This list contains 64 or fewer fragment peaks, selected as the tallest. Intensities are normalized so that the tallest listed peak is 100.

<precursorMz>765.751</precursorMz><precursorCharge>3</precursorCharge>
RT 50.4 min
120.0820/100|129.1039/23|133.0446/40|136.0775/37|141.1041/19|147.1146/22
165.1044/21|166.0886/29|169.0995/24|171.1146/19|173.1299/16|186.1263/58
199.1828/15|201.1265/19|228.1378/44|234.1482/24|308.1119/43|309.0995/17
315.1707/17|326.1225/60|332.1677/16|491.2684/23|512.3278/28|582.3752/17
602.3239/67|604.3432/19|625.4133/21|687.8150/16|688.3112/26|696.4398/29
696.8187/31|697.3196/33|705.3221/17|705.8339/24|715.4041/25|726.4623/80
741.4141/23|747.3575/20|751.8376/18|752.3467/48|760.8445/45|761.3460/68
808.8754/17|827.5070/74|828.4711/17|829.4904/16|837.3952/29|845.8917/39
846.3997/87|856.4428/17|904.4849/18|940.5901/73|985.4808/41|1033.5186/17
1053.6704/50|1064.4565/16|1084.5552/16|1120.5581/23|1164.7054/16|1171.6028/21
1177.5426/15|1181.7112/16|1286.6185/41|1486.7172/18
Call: NVK[+57.0215]LIALSIDSVEDHLAWSK
Match probability: 65%
Also possible: [+57.0215]-NVKLIALSIDSVEDHLAWSK (prob. 10%); something else (prob. 25%)
Same sequence; the site is what is uncertain.
Matched peaks for the first candidate:
147.1146  y1
234.1482  y2
491.2684  y4
741.4141  y6
856.4428  y7
985.4808  y8
1084.5552  y9
1286.6185  y11
512.3278  b4
625.4133  b5
129.1039  y1-H2O
186.1263  a2

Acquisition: The sample derives from Mus musculus. Protein digestion was performed with trypsin. Instrument: Orbitrap Fusion Lumos (fragmentation by HCD).